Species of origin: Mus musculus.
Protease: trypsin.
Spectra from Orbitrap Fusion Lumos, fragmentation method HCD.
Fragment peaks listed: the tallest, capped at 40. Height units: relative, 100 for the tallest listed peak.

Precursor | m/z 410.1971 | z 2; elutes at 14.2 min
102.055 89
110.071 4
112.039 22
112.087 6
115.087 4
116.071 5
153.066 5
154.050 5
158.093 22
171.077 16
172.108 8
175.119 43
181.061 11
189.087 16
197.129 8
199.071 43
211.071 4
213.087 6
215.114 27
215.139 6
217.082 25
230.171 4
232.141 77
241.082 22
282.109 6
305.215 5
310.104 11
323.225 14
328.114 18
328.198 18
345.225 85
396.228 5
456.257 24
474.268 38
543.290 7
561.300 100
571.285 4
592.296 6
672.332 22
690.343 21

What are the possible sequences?
(+42.01)-SESELGR, confident, 99%

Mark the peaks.
y1 at 175.119 | y2 at 232.141 | y3 at 345.225 | y4 at 474.268 | y5 at 561.300 | y6 at 690.343 | y1-NH3 at 158.093 | y2-NH3 at 215.114 | y3-NH3 at 328.198 | y4-H2O at 456.257 | y5-H2O at 543.290 | y6-H2O at 672.332 | b2-H2O at 241.082 | b3-H2O at 328.114 | a1 at 102.055 | int. ES-CO at 189.087 | int. ES-H2O at 199.071 | int. ES at 217.082 | immonium R-NH3 at 112.087

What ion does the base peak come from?
m/z: 561.300 | Ion: y5 | Description: the last 5 residues (SELGR), charge 1+

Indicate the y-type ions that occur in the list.
y1, y2, y3, y4, y5 and y6.

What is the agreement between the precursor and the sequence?
Calculated m/z 410.1958 implies an error of +3.2 ppm.